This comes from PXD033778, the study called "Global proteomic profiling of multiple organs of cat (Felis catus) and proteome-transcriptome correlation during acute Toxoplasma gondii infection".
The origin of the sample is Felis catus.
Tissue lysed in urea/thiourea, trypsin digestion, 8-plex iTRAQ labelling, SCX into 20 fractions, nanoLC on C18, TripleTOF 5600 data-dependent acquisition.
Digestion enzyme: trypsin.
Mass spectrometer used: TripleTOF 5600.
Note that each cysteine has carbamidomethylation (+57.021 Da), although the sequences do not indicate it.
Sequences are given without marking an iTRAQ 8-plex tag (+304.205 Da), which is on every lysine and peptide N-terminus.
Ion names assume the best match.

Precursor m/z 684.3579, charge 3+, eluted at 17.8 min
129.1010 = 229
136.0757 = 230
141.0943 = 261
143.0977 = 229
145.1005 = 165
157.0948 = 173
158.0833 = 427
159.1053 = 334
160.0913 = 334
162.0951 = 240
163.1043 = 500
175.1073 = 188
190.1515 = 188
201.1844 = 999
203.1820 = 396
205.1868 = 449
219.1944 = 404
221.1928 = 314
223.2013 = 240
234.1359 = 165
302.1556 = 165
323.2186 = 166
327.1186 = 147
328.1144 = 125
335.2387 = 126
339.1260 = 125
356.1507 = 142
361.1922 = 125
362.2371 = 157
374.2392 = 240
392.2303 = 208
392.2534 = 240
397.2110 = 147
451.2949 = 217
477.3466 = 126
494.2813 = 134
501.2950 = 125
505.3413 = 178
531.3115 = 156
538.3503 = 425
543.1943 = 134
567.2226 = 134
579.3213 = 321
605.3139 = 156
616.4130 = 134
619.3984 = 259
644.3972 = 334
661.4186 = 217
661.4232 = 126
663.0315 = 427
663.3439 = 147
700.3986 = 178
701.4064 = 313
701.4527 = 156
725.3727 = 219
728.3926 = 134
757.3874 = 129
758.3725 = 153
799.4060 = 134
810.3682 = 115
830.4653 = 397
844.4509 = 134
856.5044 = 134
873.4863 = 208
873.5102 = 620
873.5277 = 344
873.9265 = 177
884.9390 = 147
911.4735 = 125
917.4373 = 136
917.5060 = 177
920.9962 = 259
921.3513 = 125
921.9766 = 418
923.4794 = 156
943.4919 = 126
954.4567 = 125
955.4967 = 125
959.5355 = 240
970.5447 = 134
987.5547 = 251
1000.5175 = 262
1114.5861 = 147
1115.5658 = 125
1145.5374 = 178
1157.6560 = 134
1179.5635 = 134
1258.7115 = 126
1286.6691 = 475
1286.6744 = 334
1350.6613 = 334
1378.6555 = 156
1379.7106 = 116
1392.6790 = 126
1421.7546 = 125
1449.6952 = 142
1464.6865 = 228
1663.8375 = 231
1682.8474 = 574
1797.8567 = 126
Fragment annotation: 538.35 -> y2 +SK, 701.41 -> y3 +Y, 830.47 -> y4 +E, 661.42 -> b3 +SIR, 873.51 -> b5 +PD, 987.55 -> b6 +N, 494.28 -> b6++, 1350.66 -> b9 +M(+15.99)SE, 644.40 -> b3-NH3, 1286.67 -> b9-CH4SO, 663.03 -> parent-CH4SO+++, 136.08 -> Y immonium
Top candidate: SIRPDNM(+15.99)SEYSK
Confidence: high, 99%
Modifications: oxidation on M7
Calculated mass: 2050.0615 Da
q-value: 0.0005
Stretches of unproven order: S1-R3, P4-D5, M7-S8, S11-K12